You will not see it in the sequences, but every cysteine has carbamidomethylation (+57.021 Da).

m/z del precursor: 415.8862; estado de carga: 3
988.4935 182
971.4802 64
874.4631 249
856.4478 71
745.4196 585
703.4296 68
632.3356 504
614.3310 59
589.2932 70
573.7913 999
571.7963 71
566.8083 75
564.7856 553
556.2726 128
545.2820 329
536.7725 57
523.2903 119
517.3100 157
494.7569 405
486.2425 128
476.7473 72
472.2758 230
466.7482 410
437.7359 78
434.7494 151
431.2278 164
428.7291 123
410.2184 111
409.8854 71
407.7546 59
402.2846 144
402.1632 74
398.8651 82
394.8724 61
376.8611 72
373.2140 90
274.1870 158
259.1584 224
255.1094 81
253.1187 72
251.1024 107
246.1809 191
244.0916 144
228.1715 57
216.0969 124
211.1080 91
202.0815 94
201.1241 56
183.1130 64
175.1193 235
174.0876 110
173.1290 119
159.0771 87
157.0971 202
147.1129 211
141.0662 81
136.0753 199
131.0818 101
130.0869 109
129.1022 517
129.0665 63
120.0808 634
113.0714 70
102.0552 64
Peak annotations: y1 +R at 175.1193; y2 +V at 274.1870; y3 +K at 402.2846; y4 +D at 517.3100; y4++ at 259.1584; y5 +D at 632.3356; y6 +L at 745.4196; y6++ at 373.2140; y7 +E at 874.4631; y7++ at 437.7359; y8++ +N at 494.7569; y9++ +T at 545.2820; y10++ +G at 573.7913; b2 +VG at 157.0971; y5-H2O at 614.3310; y7-H2O at 856.4478; y7-H2O++ at 428.7291; y8-NH3 at 971.4802; y8-NH3++ at 486.2425; y9-NH3++ at 536.7725; y10-H2O++ at 564.7856; a2 at 129.1022; prec-H2O+++ at 409.8854; internal-GT-CO at 131.0818; internal-GT-H2O at 141.0662; internal-GT at 159.0771; internal-TN at 216.0969; internal-KV at 228.1715; internal-NE at 244.0916; internal-GTNE at 402.1632; imm E at 102.0552
Candidates:
1) VGTNELDDKVR (confidence 99%)
Bond coverage: 10 of 10; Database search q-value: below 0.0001; Residues whose order the peaks leave open: none

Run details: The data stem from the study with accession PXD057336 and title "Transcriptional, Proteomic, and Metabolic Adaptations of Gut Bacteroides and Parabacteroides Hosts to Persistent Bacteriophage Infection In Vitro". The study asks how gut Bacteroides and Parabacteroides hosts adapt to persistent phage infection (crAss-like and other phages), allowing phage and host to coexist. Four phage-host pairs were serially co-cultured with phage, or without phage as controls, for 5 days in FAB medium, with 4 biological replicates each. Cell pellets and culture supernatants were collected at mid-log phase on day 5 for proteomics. Digest: trypsin. Note that the data were acquired on Orbitrap Exploris 480 with HCD fragmentation.